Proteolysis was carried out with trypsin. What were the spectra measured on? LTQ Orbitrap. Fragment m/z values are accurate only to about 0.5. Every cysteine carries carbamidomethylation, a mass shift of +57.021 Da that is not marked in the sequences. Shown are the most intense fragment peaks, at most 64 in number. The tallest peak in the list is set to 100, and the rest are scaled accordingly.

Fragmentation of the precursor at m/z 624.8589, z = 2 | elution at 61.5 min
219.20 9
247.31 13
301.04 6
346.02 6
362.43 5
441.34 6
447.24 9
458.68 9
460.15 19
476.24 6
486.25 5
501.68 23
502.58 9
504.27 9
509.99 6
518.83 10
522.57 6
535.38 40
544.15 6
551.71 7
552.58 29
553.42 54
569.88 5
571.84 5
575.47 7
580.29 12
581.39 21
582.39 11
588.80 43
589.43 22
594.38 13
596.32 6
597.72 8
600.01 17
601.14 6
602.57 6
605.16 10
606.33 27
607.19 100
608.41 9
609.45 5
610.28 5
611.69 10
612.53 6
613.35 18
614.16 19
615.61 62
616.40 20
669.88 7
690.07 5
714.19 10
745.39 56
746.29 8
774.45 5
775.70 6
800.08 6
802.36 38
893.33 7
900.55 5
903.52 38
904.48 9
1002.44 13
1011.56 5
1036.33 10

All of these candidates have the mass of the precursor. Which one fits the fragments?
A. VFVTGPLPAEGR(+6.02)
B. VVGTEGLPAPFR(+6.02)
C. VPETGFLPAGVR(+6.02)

VFVTGPLPAEGR(+6.02), choice A. Count the b and y ions that match: 14 for A, 3 for B and 1 for C.

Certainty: 99%
Annotation:
mz,ion
219.20,a2
247.31,b2
346.02,b3
447.24,b4
476.24,a5
486.25,b5-18
501.68,y10^2
504.27,b5
535.38,y5
575.47,y11^2
615.61,parent-18^2
714.19,b7
745.39,y7
746.29,y7 M+1
802.36,y8
903.52,y9
904.48,y9 M+1
1002.44,y10
1011.56,b10